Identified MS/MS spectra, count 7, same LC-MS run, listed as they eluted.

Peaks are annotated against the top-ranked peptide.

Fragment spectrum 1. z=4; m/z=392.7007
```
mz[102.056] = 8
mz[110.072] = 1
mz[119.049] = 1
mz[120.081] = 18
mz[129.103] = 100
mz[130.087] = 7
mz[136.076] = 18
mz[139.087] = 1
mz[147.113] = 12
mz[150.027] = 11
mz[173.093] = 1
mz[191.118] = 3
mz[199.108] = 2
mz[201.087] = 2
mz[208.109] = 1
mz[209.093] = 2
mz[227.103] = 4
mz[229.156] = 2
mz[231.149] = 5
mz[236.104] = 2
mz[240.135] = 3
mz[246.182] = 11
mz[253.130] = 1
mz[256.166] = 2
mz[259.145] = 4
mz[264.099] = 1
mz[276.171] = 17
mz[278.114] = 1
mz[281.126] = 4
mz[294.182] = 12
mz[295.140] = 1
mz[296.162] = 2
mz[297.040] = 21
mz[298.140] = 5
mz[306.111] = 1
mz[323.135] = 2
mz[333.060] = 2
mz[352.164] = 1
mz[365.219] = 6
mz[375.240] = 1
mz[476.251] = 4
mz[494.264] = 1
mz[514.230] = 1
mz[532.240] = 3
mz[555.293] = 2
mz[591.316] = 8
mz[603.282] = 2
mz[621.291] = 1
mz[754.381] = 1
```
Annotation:
* 147.113 = y_1
* 294.182 = y_2
* 365.219 = y_3
* 494.264 = y_4
* 591.316 = y_5
* 296.162 = y_5++
* 754.381 = y_6
* 129.103 = y_1-H2O
* 130.087 = y_1-NH3
* 276.171 = y_2-H2O
* 476.251 = y_4-H2O
* 298.140 = internal-PEA
* 102.056 = imm. E
* 120.081 = imm. F
* 136.076 = imm. Y
Best match: NNKAEEKYPEAFK, probability 0.99
Modifications: none
Elemental formula: C70H106N18O23
Calculated monoisotopic mass: 1566.7678 Da
Precursor mass error: +3.7 ppm
Explained intensity: 68%
Bonds covered: 6 of 12
Observed mass: 1566.774 Da

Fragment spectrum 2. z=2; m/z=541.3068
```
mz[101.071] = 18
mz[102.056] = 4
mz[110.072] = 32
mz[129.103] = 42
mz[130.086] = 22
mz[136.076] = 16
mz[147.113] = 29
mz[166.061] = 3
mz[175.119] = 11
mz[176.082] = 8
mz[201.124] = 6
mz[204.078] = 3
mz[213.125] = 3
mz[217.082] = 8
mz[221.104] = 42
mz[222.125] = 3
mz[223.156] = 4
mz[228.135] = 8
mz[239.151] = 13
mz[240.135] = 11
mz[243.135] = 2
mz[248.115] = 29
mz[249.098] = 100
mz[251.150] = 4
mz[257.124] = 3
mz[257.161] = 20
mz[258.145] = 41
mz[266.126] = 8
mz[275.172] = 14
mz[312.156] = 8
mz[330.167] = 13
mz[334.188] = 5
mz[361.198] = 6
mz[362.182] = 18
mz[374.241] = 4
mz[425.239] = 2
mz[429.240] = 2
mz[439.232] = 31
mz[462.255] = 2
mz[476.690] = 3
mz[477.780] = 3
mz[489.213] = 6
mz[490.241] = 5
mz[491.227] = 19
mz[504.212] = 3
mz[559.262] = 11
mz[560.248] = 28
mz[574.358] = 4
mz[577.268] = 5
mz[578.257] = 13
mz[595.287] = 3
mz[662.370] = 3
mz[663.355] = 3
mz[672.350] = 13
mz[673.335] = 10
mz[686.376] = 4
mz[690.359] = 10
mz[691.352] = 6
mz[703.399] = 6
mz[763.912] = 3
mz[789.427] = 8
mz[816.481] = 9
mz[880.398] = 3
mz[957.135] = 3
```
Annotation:
* 147.113 = y_1
* 275.172 = y_2
* 374.241 = y_3
* 574.358 = y_5
* 703.399 = y_6
* 816.481 = y_7
* 266.126 = b_2
* 595.287 = b_5
* 129.103 = y_1-H2O
* 130.086 = y_1-NH3
* 257.161 = y_2-H2O
* 258.145 = y_2-NH3
* 686.376 = y_6-NH3
* 248.115 = b_2-H2O
* 249.098 = b_2-NH3
* 361.198 = b_3-H2O
* 362.182 = b_3-NH3
* 490.241 = b_4-H2O
* 491.227 = b_4-NH3
* 578.257 = b_5-NH3
* 690.359 = b_6-H2O
* 789.427 = b_7-H2O
* 101.071 = a_1
* 201.124 = internal-SL
* 217.082 = internal-ES
* 223.156 = internal-HI-CO
* 228.135 = internal-VQ
* 243.135 = internal-IE
* 251.150 = internal-HI
* 312.156 = internal-IES-H2O
* 330.167 = internal-IES
* 102.056 = imm. E
* 110.072 = imm. H
Best match: QHIESLVQK, probability 0.99
Modifications: none
Elemental formula: C47H80N14O15
Calculated monoisotopic mass: 1080.5928 Da
Precursor mass error: +5.8 ppm
Explained intensity: 67%
Bonds covered: 7 of 8
Observed mass: 1080.599 Da

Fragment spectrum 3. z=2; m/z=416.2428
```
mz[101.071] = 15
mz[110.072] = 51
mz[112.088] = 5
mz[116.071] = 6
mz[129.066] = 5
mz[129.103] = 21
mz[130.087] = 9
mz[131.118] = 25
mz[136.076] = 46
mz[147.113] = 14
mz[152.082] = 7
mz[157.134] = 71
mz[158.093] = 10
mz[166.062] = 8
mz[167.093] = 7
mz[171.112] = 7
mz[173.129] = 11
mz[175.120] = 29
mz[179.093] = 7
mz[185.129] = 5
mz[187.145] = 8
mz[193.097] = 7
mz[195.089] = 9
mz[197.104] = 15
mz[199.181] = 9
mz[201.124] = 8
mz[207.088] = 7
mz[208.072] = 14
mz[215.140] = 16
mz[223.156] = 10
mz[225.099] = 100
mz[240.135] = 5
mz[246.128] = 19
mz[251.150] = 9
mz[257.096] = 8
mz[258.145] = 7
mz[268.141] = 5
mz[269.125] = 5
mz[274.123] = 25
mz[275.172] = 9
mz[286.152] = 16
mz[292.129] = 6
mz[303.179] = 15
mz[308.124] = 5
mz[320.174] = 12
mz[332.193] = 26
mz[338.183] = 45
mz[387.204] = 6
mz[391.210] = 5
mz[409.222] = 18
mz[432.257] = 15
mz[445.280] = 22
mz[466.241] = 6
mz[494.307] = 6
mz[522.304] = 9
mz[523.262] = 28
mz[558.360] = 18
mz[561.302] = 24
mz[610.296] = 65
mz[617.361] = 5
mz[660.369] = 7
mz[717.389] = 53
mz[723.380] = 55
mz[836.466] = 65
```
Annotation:
* 147.113 = y_1
* 275.172 = y_2
* 332.193 = y_3
* 445.280 = y_4
* 558.360 = y_5
* 274.123 = b_2
* 387.204 = b_3
* 129.103 = y_1-H2O
* 130.087 = y_1-NH3
* 258.145 = y_2-NH3
* 246.128 = a_2
* 101.071 = imm. Q
Best match: LC[Carbamidomethyl]IIGQK, probability 0.90
Modifications: carbamidomethylation on C2
Elemental formula: C36H66N10O10S
Calculated monoisotopic mass: 830.4684 Da
Precursor mass error: +3.2 ppm
Explained intensity: 16%
Bonds covered: 5 of 6
Observed mass: 830.471 Da

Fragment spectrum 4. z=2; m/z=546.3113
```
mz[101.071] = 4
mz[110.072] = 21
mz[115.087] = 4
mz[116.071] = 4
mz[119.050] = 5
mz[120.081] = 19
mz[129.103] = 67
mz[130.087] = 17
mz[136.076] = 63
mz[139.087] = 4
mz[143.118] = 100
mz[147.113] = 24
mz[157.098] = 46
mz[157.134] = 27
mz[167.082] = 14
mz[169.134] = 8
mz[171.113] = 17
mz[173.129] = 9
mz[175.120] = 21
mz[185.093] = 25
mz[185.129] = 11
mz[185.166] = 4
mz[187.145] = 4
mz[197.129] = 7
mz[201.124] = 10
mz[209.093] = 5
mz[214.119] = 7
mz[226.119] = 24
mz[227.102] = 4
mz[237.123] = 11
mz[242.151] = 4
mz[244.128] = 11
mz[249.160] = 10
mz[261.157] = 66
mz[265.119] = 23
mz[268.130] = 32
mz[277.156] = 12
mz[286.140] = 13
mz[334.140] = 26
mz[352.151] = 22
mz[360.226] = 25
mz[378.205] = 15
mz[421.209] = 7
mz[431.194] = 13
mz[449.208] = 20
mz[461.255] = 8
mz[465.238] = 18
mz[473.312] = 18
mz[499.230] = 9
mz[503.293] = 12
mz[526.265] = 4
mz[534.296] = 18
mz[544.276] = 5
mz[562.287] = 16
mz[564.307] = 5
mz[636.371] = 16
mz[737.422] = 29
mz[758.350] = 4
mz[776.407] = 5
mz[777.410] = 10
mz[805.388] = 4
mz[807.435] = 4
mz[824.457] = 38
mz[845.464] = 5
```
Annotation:
* 147.113 = y_1
* 261.157 = y_2
* 360.226 = y_3
* 473.312 = y_4
* 636.371 = y_5
* 737.422 = y_6
* 824.457 = y_7
* 461.255 = y_8++
* 171.113 = b_2
* 129.103 = y_1-H2O
* 130.087 = y_1-NH3
* 244.128 = y_2-NH3
* 807.435 = y_7-NH3
* 143.118 = a_2
* 268.130 = internal-PST-H2O
* 286.140 = internal-PST
* 334.140 = internal-STY-H2O
* 352.151 = internal-STY
* 378.205 = internal-TYL
* 449.208 = internal-PSTY
* 465.238 = internal-STYL
* 562.287 = internal-PSTYL
* 136.076 = imm. Y
Best match: GLPSTYLVNK, probability 0.99
Modifications: none
Elemental formula: C50H82N12O15
Calculated monoisotopic mass: 1090.6023 Da
Precursor mass error: +5.3 ppm
Explained intensity: 60%
Bonds covered: 8 of 9
Observed mass: 1090.608 Da

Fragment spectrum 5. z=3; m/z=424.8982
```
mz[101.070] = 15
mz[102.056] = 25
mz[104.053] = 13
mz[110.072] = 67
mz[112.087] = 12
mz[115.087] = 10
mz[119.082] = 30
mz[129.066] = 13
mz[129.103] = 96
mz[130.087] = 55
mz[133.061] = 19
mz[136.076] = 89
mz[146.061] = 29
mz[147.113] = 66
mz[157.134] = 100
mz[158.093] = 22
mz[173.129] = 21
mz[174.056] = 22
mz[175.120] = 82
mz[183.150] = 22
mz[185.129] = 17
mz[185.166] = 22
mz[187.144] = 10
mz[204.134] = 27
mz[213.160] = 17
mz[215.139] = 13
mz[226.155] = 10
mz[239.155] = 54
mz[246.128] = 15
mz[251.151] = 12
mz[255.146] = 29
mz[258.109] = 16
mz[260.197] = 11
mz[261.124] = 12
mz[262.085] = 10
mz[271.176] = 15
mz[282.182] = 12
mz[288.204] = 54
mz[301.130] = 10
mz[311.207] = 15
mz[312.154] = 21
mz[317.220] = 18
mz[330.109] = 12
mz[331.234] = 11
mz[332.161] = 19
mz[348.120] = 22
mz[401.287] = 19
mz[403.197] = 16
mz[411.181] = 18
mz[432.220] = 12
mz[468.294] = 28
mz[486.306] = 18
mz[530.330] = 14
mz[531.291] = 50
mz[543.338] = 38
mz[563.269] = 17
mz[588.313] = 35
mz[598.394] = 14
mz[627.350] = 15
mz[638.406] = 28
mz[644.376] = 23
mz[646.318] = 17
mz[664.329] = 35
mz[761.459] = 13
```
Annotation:
* 147.113 = y_1
* 260.197 = y_2
* 331.234 = y_3
* 598.394 = y_6
* 761.459 = y_7
* 262.085 = b_2
* 129.103 = y_1-H2O
* 130.087 = y_1-NH3
* 110.072 = imm. H
* 136.076 = imm. Y
Best match: TC[Carbamidomethyl]IHYGPIALK, probability 0.99
Modifications: carbamidomethylation on C2
Elemental formula: C58H93N15O15S
Calculated monoisotopic mass: 1271.6696 Da
Precursor mass error: +2.5 ppm
Explained intensity: 25%
Bonds covered: 6 of 10
Observed mass: 1271.673 Da
Likely interfering peptide: KPYAAVNEILR, charge 3, m/z 425.25; its peaks: y_1 175.120, b_2 226.155, y_2 288.204, y_3 401.287, y_4 530.330, b_5 531.291, y_5 644.376

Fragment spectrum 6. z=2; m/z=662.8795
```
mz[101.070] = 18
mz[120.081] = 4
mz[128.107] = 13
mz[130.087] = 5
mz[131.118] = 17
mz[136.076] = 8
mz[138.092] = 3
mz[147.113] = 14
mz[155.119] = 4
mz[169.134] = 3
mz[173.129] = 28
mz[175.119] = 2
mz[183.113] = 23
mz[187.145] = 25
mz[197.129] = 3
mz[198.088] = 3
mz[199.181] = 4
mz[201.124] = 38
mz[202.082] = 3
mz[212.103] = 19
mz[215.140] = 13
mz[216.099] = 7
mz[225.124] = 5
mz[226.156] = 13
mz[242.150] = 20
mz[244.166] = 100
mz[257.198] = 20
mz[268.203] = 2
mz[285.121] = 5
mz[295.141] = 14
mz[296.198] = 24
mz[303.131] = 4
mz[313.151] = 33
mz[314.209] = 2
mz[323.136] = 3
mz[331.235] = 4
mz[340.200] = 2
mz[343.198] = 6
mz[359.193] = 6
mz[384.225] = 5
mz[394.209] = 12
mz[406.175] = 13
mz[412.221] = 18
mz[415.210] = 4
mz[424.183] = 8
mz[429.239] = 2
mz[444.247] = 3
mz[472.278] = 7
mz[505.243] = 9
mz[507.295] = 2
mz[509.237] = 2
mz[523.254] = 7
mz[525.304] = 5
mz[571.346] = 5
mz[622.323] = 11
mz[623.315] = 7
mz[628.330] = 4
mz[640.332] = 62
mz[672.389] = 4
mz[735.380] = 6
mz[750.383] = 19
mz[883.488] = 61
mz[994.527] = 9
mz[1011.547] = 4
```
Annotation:
* 147.113 = y_1
* 244.166 = y_2
* 359.193 = y_3
* 472.278 = y_4
* 571.346 = y_5
* 672.389 = y_6
* 883.488 = y_8
* 1011.547 = y_9
* 201.124 = b_2
* 314.209 = b_3
* 130.087 = y_1-NH3
* 226.156 = y_2-H2O
* 994.527 = y_9-NH3
* 183.113 = b_2-H2O
* 296.198 = b_3-H2O
* 173.129 = a_2
* 187.145 = internal-TI-CO
* 197.129 = internal-TI-H2O
* 198.088 = internal-NT-H2O
* 212.103 = internal-PN
* 215.140 = internal-TI
* 216.099 = internal-NT
* 242.150 = internal-IQ
* 295.141 = internal-PNT-H2O
* 313.151 = internal-PNT
* 343.198 = internal-TIQ
* 412.221 = internal-PNTV
* 525.304 = internal-PNTVL
* 640.332 = internal-PNTVLD
* 101.070 = imm. Q
Best match: VTIQPNTVLDPK, probability 0.99
Modifications: none
Elemental formula: C59H101N15O19
Calculated monoisotopic mass: 1323.7398 Da
Precursor mass error: +3.5 ppm
Explained intensity: 73%
Bonds covered: 9 of 11
Observed mass: 1323.744 Da

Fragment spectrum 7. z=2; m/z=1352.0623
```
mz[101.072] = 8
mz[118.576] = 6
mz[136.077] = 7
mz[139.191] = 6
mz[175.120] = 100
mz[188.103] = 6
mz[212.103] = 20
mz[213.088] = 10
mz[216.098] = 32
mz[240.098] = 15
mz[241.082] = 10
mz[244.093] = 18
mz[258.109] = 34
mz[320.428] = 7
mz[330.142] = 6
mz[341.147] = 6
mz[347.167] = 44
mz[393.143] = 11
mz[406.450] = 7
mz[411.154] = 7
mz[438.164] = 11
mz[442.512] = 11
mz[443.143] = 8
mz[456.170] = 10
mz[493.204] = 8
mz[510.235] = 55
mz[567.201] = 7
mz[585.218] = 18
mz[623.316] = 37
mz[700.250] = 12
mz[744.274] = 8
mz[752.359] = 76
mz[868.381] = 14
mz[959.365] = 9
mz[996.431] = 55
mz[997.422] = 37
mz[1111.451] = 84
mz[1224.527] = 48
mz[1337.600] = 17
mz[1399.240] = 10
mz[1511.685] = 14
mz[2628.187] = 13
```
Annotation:
* 175.120 = y_1
* 347.167 = y_3
* 510.235 = y_4
* 623.316 = y_5
* 752.359 = y_6
* 996.431 = y_8
* 1111.451 = y_9
* 1224.527 = y_10
* 1337.600 = y_11
* 1511.685 = y_13
* 258.109 = b_2
* 330.142 = y_3-NH3
* 493.204 = y_4-NH3
* 240.098 = b_2-H2O
* 241.082 = b_2-NH3
* 341.147 = b_3-H2O
* 456.170 = b_4-NH3
* 585.218 = b_5-NH3
* 700.250 = b_6-NH3
* 101.072 = a_1
* 188.103 = internal-TN-CO
* 216.098 = internal-TN
* 244.093 = internal-NE
* 136.077 = imm. Y
Best match: QETNEDADDSSSSLIDEDELYGDR, probability 0.90
Modifications: none
Elemental formula: C107H163N29O53
Calculated monoisotopic mass: 2702.0951 Da
Precursor mass error: +5.5 ppm
Explained intensity: 78%
Bonds covered: 11 of 23
Observed mass: 2702.110 Da

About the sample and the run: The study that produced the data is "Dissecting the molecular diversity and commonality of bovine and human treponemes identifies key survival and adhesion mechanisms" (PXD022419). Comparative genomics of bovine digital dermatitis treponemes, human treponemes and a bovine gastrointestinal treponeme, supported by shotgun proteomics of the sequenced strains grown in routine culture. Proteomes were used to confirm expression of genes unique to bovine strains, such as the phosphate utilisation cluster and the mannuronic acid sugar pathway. Experimental condition: organism: Treponema sp. T19; material: cell pellet. Digested with trypsin. Data acquired on Q Exactive.